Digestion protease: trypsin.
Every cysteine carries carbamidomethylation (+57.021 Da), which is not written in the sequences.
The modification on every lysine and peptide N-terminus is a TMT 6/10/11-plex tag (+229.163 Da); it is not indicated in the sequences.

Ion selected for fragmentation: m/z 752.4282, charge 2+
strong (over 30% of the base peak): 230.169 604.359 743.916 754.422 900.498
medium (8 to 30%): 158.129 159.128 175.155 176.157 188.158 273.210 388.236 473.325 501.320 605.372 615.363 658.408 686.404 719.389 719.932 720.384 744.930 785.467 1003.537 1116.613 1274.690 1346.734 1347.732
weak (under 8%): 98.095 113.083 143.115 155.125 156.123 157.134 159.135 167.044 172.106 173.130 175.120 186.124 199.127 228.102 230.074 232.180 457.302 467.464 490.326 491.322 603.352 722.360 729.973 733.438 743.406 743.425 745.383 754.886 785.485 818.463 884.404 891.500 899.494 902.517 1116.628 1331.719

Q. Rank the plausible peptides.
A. ASLNAVDNNK (99%)

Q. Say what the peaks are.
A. 230.169 -> intact tag, 273.210 -> a1, 388.236 -> b2, 473.325 -> a3, 490.326 -> y2, 501.320 -> b3, 604.359 -> y3, 615.363 -> b4, 658.408 -> a5, 686.404 -> b5, 719.389 -> y4, 743.425 -> precursor-18^2+, 743.916 -> precursor-17^2+, 785.467 -> b6, 818.463 -> y5, 900.498 -> b7, 1003.537 -> y7, 1116.628 -> y8

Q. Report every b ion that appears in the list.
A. b2, b3, b4, b5, b6 and b7.

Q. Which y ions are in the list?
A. y2, y3, y4, y5, y7 and y8.

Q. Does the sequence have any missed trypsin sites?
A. Missed cleavages: none.